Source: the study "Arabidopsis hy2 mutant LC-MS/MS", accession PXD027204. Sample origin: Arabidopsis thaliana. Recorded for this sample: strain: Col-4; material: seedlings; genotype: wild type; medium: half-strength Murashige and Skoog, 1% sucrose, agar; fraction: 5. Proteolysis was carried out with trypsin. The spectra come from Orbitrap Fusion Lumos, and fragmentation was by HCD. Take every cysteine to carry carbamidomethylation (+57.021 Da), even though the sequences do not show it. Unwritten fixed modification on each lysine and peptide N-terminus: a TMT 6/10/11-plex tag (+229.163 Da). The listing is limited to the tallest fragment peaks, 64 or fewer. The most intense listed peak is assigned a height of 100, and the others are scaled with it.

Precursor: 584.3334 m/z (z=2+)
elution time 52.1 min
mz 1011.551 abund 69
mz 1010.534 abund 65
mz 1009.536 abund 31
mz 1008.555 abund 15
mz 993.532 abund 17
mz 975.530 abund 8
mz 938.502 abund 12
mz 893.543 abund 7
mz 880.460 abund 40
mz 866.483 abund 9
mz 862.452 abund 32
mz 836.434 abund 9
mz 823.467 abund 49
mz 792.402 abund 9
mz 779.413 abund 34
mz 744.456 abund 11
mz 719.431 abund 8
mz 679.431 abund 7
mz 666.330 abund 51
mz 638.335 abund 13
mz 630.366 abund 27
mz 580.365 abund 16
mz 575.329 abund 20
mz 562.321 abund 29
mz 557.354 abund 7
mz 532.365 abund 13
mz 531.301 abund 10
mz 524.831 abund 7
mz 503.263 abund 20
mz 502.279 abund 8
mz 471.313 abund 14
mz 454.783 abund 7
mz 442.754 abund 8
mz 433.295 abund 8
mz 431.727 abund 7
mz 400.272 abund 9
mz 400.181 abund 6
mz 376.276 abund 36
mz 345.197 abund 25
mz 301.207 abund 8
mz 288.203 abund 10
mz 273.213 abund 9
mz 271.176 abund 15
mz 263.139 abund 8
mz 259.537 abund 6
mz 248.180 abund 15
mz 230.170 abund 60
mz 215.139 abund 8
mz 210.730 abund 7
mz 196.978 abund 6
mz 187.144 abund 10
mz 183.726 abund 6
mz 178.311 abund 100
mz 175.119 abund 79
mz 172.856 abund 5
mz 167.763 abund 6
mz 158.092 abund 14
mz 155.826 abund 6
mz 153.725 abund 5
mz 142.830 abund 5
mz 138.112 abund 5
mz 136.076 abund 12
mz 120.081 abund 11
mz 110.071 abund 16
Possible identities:
  DGTYLTLR (prob. 98%)
PTMs: only the fixed ones
Elemental formula: C49[13C]4H87N12[15N]O16
Share of listed intensity explained: 40%
Species: Arabidopsis thaliana
Peaks accounted for: 175.119 y1 | 288.203 y2 | 823.467 y7 | 345.197 b1 | 503.263 b3 | 666.330 b4 | 779.413 b5 | 880.460 b6 | 158.092 y1-NH3 | 271.176 y2-NH3 | 862.452 b6-H2O | 975.530 b7-H2O | 638.335 a4 | 575.329 precursor-H2O^2+ | 136.076 Y immonium | 230.170 whole tag